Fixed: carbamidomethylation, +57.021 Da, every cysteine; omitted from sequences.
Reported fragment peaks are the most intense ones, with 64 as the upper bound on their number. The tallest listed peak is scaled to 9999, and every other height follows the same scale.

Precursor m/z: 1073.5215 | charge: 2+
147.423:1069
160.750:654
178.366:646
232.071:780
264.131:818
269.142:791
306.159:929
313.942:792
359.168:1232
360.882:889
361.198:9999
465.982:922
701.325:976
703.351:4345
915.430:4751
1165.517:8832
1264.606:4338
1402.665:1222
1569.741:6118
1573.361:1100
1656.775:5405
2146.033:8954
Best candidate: GATFLSPAHVSYPDQVDWR
Estimated confidence: 0.90
Modified residues: none
Calculated mass: 2145.0280 Da
Mass error: +0.2 ppm
Organism: Trichoplusia ni
Order not shown by the fragments: G1-L5, P7-A8, H9-V10, S11-Y12, P13-D14, Q15-D17, W18-R19
Peaks accounted for: 359.168 -> b4-H2O | 361.198 -> y2 | 701.325 -> y11 2+ | 703.351 -> y5 | 915.430 -> y7 | 1165.517 -> y9 | 1569.741 -> y13 | 1656.775 -> y14 | 2146.033 -> precursor

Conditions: Species in the dataset: Spodoptera frugiperda and Trichoplusia ni. Sample details: strain: High Five; material: cells; extract: tryptic peptides, high pH reversed-phase prefractionated; method: MaxQuant Andromeda peak list, HCD FTMS. The enzyme used for digestion was trypsin. The software merged each recognised isotope cluster into one peak at charge 1.